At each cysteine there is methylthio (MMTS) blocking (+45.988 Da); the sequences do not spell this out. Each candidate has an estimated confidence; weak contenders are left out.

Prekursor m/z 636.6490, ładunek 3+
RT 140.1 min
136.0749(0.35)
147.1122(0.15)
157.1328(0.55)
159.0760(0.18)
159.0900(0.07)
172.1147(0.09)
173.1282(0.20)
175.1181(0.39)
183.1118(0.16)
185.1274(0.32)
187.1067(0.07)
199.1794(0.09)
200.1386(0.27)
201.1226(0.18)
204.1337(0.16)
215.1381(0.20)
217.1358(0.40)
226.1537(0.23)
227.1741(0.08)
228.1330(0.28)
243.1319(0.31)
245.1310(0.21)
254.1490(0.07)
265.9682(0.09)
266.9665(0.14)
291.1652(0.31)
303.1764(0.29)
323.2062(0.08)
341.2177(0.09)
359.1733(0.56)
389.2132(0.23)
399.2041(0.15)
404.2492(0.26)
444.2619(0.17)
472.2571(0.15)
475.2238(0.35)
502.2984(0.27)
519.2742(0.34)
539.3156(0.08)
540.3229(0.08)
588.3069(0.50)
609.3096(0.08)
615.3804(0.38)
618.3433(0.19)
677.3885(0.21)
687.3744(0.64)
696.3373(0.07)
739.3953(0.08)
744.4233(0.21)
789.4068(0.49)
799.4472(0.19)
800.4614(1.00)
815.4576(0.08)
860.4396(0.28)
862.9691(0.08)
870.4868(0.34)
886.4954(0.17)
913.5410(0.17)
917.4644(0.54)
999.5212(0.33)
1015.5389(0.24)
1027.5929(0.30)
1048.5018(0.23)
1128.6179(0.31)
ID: LGPMLNSFMGAGNVDISGK 99%
Elemental formula: C82H134N22O26S2
Calculated mass: 1906.9281 Da
Error: -1.5 ppm
Matched intensity: 21%
Backbone bonds with an ion: 9 of 18
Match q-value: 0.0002
Protein match: ATPase GET3 (GET3, Q12154)
Protein positions: 197-215
Organism: Saccharomyces cerevisiae
Observed mass: 1906.925 Da
Matched peaks:
m/z 147.1122: y1
m/z 187.1067: y2-NH3
m/z 204.1337: y2
m/z 291.1652: y3
m/z 359.1733: internal MLN
m/z 399.2041: b4
m/z 404.2492: y4
m/z 519.2742: y5
m/z 609.3096: b6-NH3
m/z 618.3433: y6
m/z 696.3373: b7-NH3
m/z 789.4068: y8
m/z 917.4644: y10
Another precursor seems to contribute: ALLEEPKLEAAELLVDR, charge 3, m/z 637.03; its peaks: y1 175.1181, b2 185.1274, y3 389.2132, y4 502.2984, y5 615.3804, y6 744.4233, y7 815.4576, y8 886.4954, y9 1015.5389, y10 1128.6179

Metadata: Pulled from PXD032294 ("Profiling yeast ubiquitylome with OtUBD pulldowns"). Organism of origin: Saccharomyces cerevisiae. Conditions of this sample: material: whole cell lysate, affinity pulldown eluate; medium: YPD; time: mid-exponential phase. Proteins were subjected to digestion with trypsin. Tandem mass spectra were obtained on Q Exactive.